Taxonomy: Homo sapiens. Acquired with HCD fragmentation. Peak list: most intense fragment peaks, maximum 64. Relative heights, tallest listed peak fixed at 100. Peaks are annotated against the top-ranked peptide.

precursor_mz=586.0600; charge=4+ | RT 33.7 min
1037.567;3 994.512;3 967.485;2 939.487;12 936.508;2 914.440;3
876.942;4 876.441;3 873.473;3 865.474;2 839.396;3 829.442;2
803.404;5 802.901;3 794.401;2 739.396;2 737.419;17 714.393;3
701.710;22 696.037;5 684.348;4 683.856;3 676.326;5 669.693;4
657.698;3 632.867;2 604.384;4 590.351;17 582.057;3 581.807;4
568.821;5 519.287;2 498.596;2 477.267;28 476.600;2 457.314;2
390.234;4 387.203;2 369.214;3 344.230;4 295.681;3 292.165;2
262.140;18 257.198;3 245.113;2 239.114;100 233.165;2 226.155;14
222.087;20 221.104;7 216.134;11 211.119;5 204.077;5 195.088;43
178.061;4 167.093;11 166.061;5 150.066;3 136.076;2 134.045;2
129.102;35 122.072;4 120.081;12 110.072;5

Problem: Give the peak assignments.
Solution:
134.05	y1
262.14	y2
390.23	y3
477.27	y4
590.35	y5
295.68	y5++
737.42	y6
369.21	y6++
865.47	y7
936.51	y8
1037.57	y9
519.29	y9++
568.82	y10++
632.87	y11++
714.39	y12++
476.60	y12+++
829.44	y14++
939.49	y16++
701.71	y18+++
239.11	b2
684.35	b6
914.44	b8
802.90	b14++
876.44	b15++
245.11	y2-NH3
221.10	b2-H2O
794.40	b14-NH3++
967.49	b17-H2O++
211.12	a2
581.81	p-NH3++++
216.13	int SK
226.16	int PK
257.20	int KK
292.17	int YK
344.23	int SKK
457.31	int ISKK
676.33	int PKGYTE
110.07	H immonium
120.08	F immonium
136.08	Y immonium
582.06	p-NH3++++ iso1
803.40	b14++ iso1
876.94	b15++ iso1

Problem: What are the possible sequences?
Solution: THPKGYTEYKVTAQFISKKD [very strong]

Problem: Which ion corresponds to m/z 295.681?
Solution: m/z 295.681 is due to y5++, that is, the last 5 residues (ISKKD), charge 2+.

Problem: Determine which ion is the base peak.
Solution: The peak at m/z 239.114 comes from b2, that is, the first 2 residues (TH), charge 1+.

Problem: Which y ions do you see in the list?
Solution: y1, y2, y3, y4, y5, y6, y7, y8, y9, y10, y11, y12, y14, y16 and y18.